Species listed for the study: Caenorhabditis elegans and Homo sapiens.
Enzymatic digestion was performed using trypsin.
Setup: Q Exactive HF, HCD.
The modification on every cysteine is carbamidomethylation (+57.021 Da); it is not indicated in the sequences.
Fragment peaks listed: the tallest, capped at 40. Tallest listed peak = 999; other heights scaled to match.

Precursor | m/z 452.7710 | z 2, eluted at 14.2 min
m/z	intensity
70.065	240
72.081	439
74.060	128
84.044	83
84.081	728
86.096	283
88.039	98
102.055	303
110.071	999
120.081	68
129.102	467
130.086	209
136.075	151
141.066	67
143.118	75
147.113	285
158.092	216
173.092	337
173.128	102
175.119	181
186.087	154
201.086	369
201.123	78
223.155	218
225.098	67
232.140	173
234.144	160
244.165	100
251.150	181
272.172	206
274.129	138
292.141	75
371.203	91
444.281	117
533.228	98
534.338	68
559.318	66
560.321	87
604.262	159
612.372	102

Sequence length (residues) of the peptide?
Its length is 8 residues.

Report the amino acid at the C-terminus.
Lysine [K].

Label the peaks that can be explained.
147.113 is y1 +K, 234.144 is y2 +S, 371.203 is y3 +H, 251.150 is b2 +HL, 534.338 is b5 +LAV, 129.102 is y1-H2O, 130.086 is y1-NH3, 223.155 is a2, 72.081 is imm. V, 84.081 is imm. K-NH3, 86.096 is imm. L/I, 110.071 is imm. H

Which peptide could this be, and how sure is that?
HLLAVHSK 98%

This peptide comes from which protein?
Zinc finger Y-chromosomal protein (ZFY, P08048, Homo sapiens), residues 533 to 540 (not unique: other genes encoding it, 2).

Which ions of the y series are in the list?
y1, y2 and y3.

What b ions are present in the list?
b2 and b5.